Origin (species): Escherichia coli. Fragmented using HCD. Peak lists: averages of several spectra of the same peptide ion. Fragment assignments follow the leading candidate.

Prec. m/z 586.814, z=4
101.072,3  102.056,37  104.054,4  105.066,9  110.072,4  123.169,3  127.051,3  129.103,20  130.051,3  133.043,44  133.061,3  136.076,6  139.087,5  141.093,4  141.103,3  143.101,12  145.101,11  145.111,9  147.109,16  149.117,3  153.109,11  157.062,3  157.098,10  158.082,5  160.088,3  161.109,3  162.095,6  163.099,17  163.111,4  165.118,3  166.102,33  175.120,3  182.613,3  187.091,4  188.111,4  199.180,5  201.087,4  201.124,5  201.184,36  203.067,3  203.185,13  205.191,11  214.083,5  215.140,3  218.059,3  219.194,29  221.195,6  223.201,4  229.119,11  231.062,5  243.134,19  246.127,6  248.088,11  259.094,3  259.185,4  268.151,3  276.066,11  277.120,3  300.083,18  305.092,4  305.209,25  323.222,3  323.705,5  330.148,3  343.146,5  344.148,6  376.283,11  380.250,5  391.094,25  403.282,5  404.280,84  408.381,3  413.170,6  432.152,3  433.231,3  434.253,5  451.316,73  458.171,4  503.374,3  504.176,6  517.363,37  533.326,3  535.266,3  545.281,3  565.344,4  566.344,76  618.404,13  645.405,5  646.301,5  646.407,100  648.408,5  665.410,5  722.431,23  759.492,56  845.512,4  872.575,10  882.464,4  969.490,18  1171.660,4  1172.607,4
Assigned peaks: Imm-E 102.056; internal GV-CO 129.103; Imm-C(cam) 133.043; internal GV 157.098; internal IS 201.124; internal DD-CO 203.067; internal LE-CO 215.140; internal C[Carbamidomethyl]G 218.059; internal ID 229.119; internal DD 231.062; internal LE 243.134; internal DC[Carbamidomethyl] 276.066; internal SC[Carbamidomethyl]G 305.092; tag ion 305.209; internal IDD 344.148; a1 376.283; internal DDC[Carbamidomethyl] 391.094; b1 404.280; internal C[Carbamidomethyl]GVD 432.152; y1 451.316; internal IDDC[Carbamidomethyl] 504.176; b2 517.363; y2 566.344; a3 618.404; b3 646.407; y3 665.410; y4 722.431; b4 759.492; b5 872.575; y5 882.464; y6 969.490; p^2 1172.607
Ranking:
#1 [iTRAQ8plex]-VLELIDDC[Carbamidomethyl]ISC[Carbamidomethyl]GVDK[iTRAQ8plex] - 99%
Monoisotopic mass: 2343.2275 Da; Share of listed intensity explained: 63%; Backbone bonds with an ion: 11 of 14; Source protein: ATP-dependent RNA helicase HrpA (hrpA, P43329)